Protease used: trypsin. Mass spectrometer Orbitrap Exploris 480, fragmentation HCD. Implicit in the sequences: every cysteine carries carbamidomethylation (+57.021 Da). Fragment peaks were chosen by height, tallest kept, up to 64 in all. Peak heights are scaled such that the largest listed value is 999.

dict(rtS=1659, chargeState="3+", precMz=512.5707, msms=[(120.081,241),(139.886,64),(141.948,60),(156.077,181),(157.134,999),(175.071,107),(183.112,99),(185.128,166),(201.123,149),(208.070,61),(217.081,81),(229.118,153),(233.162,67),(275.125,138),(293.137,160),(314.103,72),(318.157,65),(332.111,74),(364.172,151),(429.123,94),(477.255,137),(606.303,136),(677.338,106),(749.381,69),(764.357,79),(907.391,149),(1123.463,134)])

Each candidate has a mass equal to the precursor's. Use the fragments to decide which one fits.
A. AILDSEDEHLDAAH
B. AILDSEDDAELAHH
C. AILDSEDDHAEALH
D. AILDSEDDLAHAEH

AILDSEDDAELAHH, labeled B. Looking at matched b and y ions, we get 4 for A, 9 for B, 5 for C and 5 for D.

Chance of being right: 99%
Marked peaks:
m/z 156.077: y1+
m/z 293.137: y2+
m/z 364.172: y3+
m/z 477.255: y4+
m/z 606.303: y5+
m/z 677.338: y6+
m/z 907.391: y8+
m/z 1123.463: y10+
m/z 185.128: b2+
m/z 275.125: y2-H2O+
m/z 157.134: a2+
m/z 201.123: internal-LD-CO
m/z 217.081: internal-SE
m/z 229.118: internal-LD
m/z 332.111: internal-DSE